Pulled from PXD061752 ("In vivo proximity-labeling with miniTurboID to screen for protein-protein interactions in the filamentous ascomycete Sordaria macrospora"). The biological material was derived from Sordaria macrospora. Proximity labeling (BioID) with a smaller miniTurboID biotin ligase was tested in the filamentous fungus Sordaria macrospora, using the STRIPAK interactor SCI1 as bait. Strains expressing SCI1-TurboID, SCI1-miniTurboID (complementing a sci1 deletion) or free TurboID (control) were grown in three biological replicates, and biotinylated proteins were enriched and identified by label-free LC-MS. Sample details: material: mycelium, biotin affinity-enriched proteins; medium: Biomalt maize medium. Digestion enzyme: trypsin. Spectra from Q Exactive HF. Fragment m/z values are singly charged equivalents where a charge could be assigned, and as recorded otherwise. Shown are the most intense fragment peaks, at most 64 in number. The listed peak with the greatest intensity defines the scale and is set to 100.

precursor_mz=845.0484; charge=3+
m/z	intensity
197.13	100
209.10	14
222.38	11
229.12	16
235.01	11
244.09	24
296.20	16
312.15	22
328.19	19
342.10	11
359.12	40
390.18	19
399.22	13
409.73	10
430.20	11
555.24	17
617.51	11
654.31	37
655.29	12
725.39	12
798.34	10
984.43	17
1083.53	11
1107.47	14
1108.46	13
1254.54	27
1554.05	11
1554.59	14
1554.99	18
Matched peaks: 390.18 y3, 1107.47 y9, 1254.54 y10, 244.09 b2, 359.12 b3, 555.24 b5, 654.31 b6, 984.43 b10, 342.10 b3-17, 296.20 internal PVV, 312.15 internal DPV
Best hit: DQDPVVGSGEVPVFGVDMWEHAY
Probability correct: 0.90
Elemental formula: C114H161N27O37S | Matched intensity: 44% | Backbone bonds with an ion: 8 of 22 | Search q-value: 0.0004 | Protein: Superoxide dismutase (SMACR_03915, A0A8S9A464) | Measured neutral mass: 2532.123 Da | Residues whose order the peaks leave open: D1-Q2, P4-V5, G7-E10, V11-V13, G15-E20, H21-Y23